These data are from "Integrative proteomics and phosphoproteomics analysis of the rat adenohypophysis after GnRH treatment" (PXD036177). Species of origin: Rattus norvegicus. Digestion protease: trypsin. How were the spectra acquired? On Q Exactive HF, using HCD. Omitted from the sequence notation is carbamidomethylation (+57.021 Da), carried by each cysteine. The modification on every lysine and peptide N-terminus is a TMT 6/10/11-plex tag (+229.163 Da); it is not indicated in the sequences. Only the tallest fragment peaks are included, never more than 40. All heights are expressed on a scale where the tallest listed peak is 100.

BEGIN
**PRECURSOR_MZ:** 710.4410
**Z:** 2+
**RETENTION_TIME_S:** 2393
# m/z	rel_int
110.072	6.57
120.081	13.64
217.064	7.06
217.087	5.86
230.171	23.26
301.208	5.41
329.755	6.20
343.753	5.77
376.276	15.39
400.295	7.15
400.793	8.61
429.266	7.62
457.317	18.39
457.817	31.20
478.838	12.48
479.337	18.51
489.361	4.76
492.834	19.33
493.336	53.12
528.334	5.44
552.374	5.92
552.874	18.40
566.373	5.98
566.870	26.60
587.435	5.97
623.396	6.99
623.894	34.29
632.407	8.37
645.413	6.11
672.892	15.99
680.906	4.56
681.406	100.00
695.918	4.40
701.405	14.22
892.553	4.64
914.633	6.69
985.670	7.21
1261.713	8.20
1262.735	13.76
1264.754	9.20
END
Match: AQVQQFLK [90%]
Mods: only the fixed ones; Calculated mass: 1418.8651 Da; Error: +1.6 ppm; Explained intensity: 14%; Cleavages seen: 5 of 7; Measured neutral mass: 1418.867 Da
Fragment annotation: imm(F) = 120.081; cleaved tag = 230.171; b1 = 301.208; y1 = 376.276; b2 = 429.266; y2 = 489.361; b3 = 528.334; y5 = 892.553